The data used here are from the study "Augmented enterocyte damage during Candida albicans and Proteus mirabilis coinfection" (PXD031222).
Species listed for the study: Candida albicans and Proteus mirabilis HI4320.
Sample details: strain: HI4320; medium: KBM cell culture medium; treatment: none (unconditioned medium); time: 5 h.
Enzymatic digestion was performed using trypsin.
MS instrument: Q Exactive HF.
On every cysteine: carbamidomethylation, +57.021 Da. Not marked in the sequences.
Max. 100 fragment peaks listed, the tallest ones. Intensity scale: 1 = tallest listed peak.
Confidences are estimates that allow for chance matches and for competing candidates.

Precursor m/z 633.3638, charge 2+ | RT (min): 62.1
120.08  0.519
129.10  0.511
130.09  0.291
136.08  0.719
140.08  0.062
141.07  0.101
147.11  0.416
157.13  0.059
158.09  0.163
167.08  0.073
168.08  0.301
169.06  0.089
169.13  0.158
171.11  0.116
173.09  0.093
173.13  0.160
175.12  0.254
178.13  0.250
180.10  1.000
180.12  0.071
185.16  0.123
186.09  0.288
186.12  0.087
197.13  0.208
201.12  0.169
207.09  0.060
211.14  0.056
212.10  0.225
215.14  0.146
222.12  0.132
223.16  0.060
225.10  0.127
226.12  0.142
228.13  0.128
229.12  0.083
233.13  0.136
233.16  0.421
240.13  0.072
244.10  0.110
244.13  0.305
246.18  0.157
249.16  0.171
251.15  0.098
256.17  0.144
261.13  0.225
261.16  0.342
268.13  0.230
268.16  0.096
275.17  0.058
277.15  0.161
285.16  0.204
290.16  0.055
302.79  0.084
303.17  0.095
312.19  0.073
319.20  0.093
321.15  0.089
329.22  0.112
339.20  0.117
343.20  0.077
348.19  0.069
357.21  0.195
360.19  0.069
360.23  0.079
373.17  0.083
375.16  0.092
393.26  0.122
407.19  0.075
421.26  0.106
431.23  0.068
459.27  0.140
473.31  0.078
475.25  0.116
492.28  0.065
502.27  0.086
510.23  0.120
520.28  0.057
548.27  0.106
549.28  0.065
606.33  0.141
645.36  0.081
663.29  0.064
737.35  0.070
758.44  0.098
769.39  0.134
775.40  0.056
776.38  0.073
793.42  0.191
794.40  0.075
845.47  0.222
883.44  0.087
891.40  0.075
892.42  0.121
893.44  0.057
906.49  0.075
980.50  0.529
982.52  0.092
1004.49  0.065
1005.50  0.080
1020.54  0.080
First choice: LGIHSLGDINVK (prob. 90%)
Elemental formula: C56H96N16O17
Calculated monoisotopic mass: 1264.7139 Da
Precursor error: -0.7 ppm
Bond coverage: 9 of 11
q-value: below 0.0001
Observed mass: 1264.713 Da
Residues whose order the peaks leave open: L1-G2, G7-D8
What each peak is: {"y1-H2O": 129.10, "y1-NH3": 130.09, "y1": 147.11, "b2": 171.11, "y2": 246.18, "y3-NH3": 343.20, "y3": 360.23, "a4": 393.26, "b4": 421.26, "y4": 473.31, "b10-NH3++": 502.27, "y6": 645.36, "y7": 758.44, "b8-H2O": 775.40, "b8": 793.42, "y8": 845.47, "b9": 906.49, "y9": 982.52, "b10": 1020.54}
Looks chimeric with: QGVPNYFGVQR (2+), giving y1 175.12, b2 186.09, b3 285.16, y4 459.27, y5 606.33, y6 769.39, y7 883.44, y8 980.50